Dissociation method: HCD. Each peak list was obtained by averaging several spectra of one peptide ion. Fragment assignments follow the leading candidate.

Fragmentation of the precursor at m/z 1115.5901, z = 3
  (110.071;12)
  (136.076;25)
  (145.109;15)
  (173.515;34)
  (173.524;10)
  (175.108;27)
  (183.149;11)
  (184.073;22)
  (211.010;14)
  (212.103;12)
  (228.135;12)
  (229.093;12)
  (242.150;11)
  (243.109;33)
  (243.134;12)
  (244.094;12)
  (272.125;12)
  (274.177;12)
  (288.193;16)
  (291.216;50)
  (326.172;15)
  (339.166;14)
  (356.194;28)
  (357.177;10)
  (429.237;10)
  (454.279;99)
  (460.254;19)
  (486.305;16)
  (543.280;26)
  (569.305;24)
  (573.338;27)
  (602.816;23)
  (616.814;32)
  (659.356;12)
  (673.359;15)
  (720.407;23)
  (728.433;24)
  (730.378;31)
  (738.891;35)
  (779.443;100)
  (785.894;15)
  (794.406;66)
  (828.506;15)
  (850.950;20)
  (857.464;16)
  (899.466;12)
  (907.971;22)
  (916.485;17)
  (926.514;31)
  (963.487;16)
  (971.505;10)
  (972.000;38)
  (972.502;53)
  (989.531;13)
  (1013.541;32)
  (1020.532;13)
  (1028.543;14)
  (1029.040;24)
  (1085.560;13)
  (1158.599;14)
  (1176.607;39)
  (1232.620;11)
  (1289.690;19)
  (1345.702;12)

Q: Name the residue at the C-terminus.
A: Lysine, i.e. K.

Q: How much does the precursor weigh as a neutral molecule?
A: With 1.00728 as the proton mass, (m/z − 1.00728) × 3 = 3343.748 Da.

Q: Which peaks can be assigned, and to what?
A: 110.071: immonium H; 136.076: immonium Y; 145.109: intact tag; 228.135: int(IN); 229.093: int(NN); 242.150: int(QI); 243.109: int(NQ); 243.134: int(EL); 291.216: y1; 326.172: int(PLD); 356.194: int(INQ); 429.237: b6++; 454.279: y2; 460.254: b3; 543.280: b8++; 569.305: y3; 573.338: b4; 616.814: b9++; 673.359: b10++; 720.407: b5; 730.378: b11++; 779.443: y5; 785.894: b12-NH3++; 794.406: b12++; 850.950: b13++; 857.464: b6; 907.971: b14++; 926.514: y6; 963.487: b15-NH3++; 971.505: b7; 972.000: b15++; 972.502: b15++ 13C; 1013.541: y7; 1028.543: b16++; 1029.040: b16++ 13C; 1085.560: b8; 1158.599: y8-H2O; 1176.607: y8; 1232.620: b9; 1289.690: y9; 1345.702: b10

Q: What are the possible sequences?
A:
- (itraq4)-SVELFHNNFINQINQLLYSFPLDYK(itraq4)	confident